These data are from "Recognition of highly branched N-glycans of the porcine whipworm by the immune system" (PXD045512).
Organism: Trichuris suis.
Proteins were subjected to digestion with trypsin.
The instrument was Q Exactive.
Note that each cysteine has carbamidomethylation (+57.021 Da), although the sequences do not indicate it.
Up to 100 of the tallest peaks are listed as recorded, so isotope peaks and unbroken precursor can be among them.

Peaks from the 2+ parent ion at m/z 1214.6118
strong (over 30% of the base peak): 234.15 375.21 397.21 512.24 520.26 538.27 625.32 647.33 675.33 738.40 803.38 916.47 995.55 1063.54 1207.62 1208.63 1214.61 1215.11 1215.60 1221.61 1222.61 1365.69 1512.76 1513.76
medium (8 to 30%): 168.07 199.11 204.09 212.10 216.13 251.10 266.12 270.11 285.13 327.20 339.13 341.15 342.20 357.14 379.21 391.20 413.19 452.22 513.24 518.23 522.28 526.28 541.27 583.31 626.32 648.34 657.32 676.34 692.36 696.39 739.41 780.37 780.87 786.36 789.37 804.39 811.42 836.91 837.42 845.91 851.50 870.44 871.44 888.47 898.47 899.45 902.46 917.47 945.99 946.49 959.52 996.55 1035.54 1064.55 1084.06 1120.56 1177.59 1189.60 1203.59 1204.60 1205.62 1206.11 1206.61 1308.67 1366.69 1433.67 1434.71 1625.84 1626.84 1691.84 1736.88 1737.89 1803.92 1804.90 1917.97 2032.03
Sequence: FDKFHQLFGTPDGSILIDYSK 99%
Molecular formula: C114H166N26O33
Error: -0.8 ppm
Matched intensity: 84%
Cleavages seen: 15 of 20
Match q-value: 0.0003
From protein: Glucose-6-phosphate isomerase (M513_06373, A0A085M671)
Protein's organism: Trichuris suis
Annotation:
- 199.11: internal-TP
- 216.13: y2-H2O
- 234.15: y2
- 251.10: internal-YS
- 266.12: internal-HQ
- 270.11: internal-PDG
- 285.13: internal-FH
- 342.20: internal-LID
- 357.14: internal-PDGS
- 379.21: internal-HQL
- 391.20: b3
- 397.21: y3
- 413.19: internal-FHQ
- 512.24: y4
- 513.24: y4 isotope
- 520.26: b4-H2O
- 526.28: internal-FHQL
- 538.27: b4
- 583.31: internal-PDGSIL
- 625.32: y5
- 626.32: y5 isotope
- 647.33: a5
- 648.34: a5 isotope
- 657.32: b5-H2O
- 675.33: b5
- 738.40: y6
- 739.41: y6 isotope
- 780.37: b14-H2O++
- 780.87: b14-H2O++ isotope
- 786.36: b6-NH3
- 789.37: b14++
- 803.38: b6
- 804.39: b6 isotope
- 836.91: b15-H2O++
- 845.91: b15++
- 851.50: y7
- 888.47: a7
- 898.47: b7-H2O
- 899.45: b7-NH3
- 902.46: b16++
- 916.47: b7
- 917.47: b7 isotope
- 945.99: y17++
- 946.49: y17++ isotope
- 995.55: y9
- 996.55: y9 isotope
- 1035.54: a8
- 1063.54: b8
- 1064.55: b8 isotope
- 1120.56: b9
- 1203.59: b10-H2O
- 1204.60: b10-H2O isotope
- 1205.62: prec-H2O++
- 1206.11: prec-H2O++ isotope
- 1206.61: prec-H2O++ 2nd isotope
- 1207.62: y11
- 1208.63: y11 isotope
- 1214.61: prec++
- 1215.11: prec++ isotope
- 1215.60: prec++ 2nd isotope
- 1221.61: b10
- 1222.61: b10 isotope
- 1308.67: y12
- 1365.69: y13
- 1366.69: y13 isotope
- 1433.67: b12
- 1512.76: y14
- 1513.76: y14 isotope
- 1625.84: y15
- 1626.84: y15 isotope
- 1736.88: y16-NH3
- 1737.89: y16-NH3 isotope
- 1803.92: b16
- 2032.03: b18